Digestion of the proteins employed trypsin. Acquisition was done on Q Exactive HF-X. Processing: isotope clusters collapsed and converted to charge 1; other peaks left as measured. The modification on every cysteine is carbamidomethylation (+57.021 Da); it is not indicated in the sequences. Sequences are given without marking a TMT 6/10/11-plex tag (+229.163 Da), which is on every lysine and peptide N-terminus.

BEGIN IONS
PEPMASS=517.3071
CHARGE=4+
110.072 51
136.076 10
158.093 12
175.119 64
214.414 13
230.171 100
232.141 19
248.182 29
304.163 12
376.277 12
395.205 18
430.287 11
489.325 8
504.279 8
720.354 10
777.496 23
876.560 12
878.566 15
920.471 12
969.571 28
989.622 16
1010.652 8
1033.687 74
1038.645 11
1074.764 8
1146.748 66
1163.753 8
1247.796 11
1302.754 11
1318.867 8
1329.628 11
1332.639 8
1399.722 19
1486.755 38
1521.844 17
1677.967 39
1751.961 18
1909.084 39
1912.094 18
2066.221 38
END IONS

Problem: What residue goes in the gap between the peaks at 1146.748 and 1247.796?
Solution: The interval measures 101.048 and matches threonine (T), residue mass 101.048.

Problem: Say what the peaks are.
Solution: y1 at 175.12, y4 at 504.28, y6 at 720.35, y8 at 920.47, b4 at 1146.75, b5 at 1247.80, b9 at 1677.97, y1-NH3 at 158.09, precursor at 2066.22, cleaved tag at 230.17

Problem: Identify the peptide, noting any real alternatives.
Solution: {"KSKDTVSEDTIR": 0.99}

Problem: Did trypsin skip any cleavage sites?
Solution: Count: 2. Location: after K1 and K3.

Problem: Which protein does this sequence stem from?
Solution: Ribosome-recycling factor, mitochondrial (MRRF, Q96E11), residues 221 to 232.

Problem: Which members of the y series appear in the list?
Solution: y1, y4, y6 and y8.

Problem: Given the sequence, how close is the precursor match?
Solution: We calculate m/z 517.3070, so the error is +0.3 ppm.